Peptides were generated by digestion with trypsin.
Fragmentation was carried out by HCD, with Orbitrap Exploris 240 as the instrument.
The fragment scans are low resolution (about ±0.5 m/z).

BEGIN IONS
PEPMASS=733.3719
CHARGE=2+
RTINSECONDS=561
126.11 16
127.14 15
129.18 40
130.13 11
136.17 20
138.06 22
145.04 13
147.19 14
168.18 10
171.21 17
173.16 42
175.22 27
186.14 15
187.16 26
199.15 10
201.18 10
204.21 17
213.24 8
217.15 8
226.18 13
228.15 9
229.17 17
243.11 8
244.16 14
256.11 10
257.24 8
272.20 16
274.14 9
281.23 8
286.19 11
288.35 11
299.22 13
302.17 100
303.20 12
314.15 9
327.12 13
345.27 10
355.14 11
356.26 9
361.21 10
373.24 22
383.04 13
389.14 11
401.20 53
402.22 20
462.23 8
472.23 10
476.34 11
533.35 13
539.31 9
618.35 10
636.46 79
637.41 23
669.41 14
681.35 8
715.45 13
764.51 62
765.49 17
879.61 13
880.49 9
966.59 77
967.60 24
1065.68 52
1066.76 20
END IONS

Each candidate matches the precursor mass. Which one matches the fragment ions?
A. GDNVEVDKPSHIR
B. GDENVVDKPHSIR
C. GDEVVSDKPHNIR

Chosen: C (GDEVVSDKPHNIR). Ion matches (b and y): 4 for A, 5 for B and 14 for C.

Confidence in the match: 99%
Fragment ions: 302.17: b(3); 636.46: y(5); 966.59: y(8); 764.51: y(6); 401.20: b(4); 1065.68: y(9); 173.16: b(2); 175.22: y(1); 967.60: y(8)+i; 637.41: y(5)+i; 373.24: a(4); 1066.76: y(9)+i; 765.49: y(6)+i; 145.04: a(2); 879.61: y(7); 288.35: y(2); 472.23: a(5); 274.14: a(3); 880.49: y(7)+i; 539.31: y(4)